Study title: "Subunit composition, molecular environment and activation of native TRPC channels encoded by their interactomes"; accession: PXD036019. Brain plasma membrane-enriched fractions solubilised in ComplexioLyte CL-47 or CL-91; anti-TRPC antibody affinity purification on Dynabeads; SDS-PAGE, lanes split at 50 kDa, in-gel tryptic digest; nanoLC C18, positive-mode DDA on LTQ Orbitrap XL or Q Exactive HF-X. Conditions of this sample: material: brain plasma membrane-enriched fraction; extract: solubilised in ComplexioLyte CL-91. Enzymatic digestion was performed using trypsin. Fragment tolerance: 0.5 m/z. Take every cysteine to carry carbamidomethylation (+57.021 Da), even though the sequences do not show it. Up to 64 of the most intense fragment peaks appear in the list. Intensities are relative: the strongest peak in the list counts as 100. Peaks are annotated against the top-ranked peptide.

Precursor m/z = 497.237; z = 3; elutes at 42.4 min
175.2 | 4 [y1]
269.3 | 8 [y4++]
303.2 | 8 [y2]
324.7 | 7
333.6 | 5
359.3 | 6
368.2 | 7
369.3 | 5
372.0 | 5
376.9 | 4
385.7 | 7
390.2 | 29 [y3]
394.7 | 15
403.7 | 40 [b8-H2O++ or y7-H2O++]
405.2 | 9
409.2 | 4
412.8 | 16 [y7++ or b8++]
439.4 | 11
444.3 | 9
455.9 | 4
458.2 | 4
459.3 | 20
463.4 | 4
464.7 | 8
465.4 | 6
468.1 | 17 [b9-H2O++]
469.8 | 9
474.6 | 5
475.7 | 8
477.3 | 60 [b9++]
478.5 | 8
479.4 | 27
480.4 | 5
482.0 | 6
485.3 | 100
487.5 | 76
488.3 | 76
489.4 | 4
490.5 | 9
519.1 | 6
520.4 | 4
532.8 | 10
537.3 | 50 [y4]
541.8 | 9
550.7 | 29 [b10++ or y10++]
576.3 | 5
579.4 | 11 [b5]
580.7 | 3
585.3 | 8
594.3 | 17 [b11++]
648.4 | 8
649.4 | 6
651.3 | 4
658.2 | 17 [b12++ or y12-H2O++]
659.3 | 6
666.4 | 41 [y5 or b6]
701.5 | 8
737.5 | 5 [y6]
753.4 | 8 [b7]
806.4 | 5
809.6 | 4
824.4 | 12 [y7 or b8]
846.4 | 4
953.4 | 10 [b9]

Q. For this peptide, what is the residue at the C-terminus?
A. Arginine, written R.

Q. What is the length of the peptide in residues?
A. The peptide has 13 residues.

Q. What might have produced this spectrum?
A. {"RSFSTSSAEFSQR": 0.99}

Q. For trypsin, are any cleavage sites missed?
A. Yes: after R1 (1 in all).

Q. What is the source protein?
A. Transient receptor potential cation channel subfamily C member 5 (Trpc5, Q8VD38, Rattus norvegicus), residues 769 to 781.

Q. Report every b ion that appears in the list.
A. b5, b7, b9 and b11.